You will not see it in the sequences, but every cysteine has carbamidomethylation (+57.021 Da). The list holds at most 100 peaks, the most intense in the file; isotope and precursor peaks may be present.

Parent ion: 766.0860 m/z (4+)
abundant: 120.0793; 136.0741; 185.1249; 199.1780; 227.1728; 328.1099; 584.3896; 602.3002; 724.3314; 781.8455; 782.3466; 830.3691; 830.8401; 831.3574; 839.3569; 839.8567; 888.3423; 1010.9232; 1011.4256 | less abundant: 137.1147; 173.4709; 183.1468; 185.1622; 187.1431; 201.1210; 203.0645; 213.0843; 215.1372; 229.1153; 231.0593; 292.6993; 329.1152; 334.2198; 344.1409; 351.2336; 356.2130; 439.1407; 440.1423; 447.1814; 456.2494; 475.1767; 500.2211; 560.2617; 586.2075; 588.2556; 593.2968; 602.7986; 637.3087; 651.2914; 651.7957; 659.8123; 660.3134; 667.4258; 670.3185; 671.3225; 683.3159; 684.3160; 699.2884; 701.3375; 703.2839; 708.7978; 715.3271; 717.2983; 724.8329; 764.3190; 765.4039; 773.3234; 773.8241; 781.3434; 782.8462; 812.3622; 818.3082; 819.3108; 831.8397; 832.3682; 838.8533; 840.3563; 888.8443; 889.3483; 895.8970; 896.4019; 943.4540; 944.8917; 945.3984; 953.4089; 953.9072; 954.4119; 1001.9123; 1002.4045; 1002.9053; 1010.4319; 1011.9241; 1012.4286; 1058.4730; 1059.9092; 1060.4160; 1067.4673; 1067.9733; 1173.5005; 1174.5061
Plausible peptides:
1. ILEPDDFLDDLDDEDYEEDT[Phospho]PK[Label:13C(6)15N(2)]R[Label:13C(6)15N(4)]R[Label:13C(6)15N(4)]	0.99
Modified residues: phosphorylation on T20, a heavy SILAC label on K22, a heavy SILAC label on R23 and a heavy SILAC label on R24
Calculated monoisotopic mass: 3060.3119 Da
Share of listed intensity explained: 79%
Cleavages seen: 15 of 23
Protein match: Zinc finger protein ubi-d4 (DPF2, Q92785)
Protein's organism: Homo sapiens
Measured neutral mass: 3060.315 Da
Order not fixed by the main ion series: P4-D6, Y16-T20, P21-K22
Ion assignments:
* 120.0793 = imm. F
* 136.0741 = imm. Y
* 185.1249 = y1
* 199.1780 = a2
* 201.1210 = internal LD-CO
* 203.0645 = internal DD-CO
* 213.0843 = internal PD
* 227.1728 = b2
* 229.1153 = internal LD
* 231.0593 = internal DD
* 292.6993 = y4²⁺
* 328.1099 = internal PDD
* 329.1152 = internal PDD isotope
* 334.2198 = y5-H3PO4²⁺
* 344.1409 = internal LDD
* 351.2336 = y2
* 356.2130 = b3
* 456.2494 = y7-H3PO4²⁺
* 475.1767 = internal PDDF
* 584.3896 = y4
* 588.2556 = internal PDDFL
* 602.3002 = y9-H3PO4²⁺
* 602.7986 = y9-H3PO4²⁺ isotope
* 651.2914 = y9²⁺
* 651.7957 = y9²⁺ isotope
* 659.8123 = y10-H3PO4²⁺
* 660.3134 = y10-H3PO4²⁺ isotope
* 667.4258 = y5-H3PO4
* 683.3159 = b6
* 684.3160 = b6 isotope
* 703.2839 = internal PDDFLD
* 708.7978 = y10²⁺
* 724.3314 = y11-H3PO4²⁺
* 724.8329 = y11-H3PO4²⁺ isotope
* 764.3190 = y11-H2O²⁺
* 773.3234 = y11²⁺
* 773.8241 = y11²⁺ isotope
* 781.8455 = y12-H3PO4²⁺
* 782.3466 = y12-H3PO4²⁺ isotope
* 782.8462 = y12-H3PO4²⁺ 2nd isotope
* 812.3622 = b7-H2O
* 830.3691 = b7
* 830.8401 = y12²⁺
* 839.3569 = y13-H3PO4²⁺
* 839.8567 = y13-H3PO4²⁺ isotope
* 840.3563 = y13-H3PO4²⁺ 2nd isotope
* 888.3423 = y13²⁺
* 888.8443 = y13²⁺ isotope
* 889.3483 = y13²⁺ 2nd isotope
* 895.8970 = y14-H3PO4²⁺
* 896.4019 = y14-H3PO4²⁺ isotope
* 943.4540 = b8
* 944.8917 = y14²⁺
* 945.3984 = y14²⁺ isotope
* 953.4089 = y15-H3PO4²⁺
* 953.9072 = y15-H3PO4²⁺ isotope
* 954.4119 = y15-H3PO4²⁺ 2nd isotope
* 1002.4045 = y15²⁺
* 1002.9053 = y15²⁺ isotope
* 1010.9232 = y16-H3PO4²⁺
* 1011.4256 = y16-H3PO4²⁺ isotope
* 1011.9241 = y16-H3PO4²⁺ 2nd isotope
* 1012.4286 = y16-H3PO4²⁺ 3rd isotope
* 1058.4730 = b9
* 1059.9092 = y16²⁺
* 1060.4160 = y16²⁺ isotope
* 1067.4673 = y17-H3PO4²⁺
* 1067.9733 = y17-H3PO4²⁺ isotope
* 1173.5005 = b10
* 1174.5061 = b10 isotope

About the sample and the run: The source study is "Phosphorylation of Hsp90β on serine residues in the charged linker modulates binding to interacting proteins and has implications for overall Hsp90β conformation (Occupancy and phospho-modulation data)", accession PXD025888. Source species: Homo sapiens. The instrument was Orbitrap Fusion.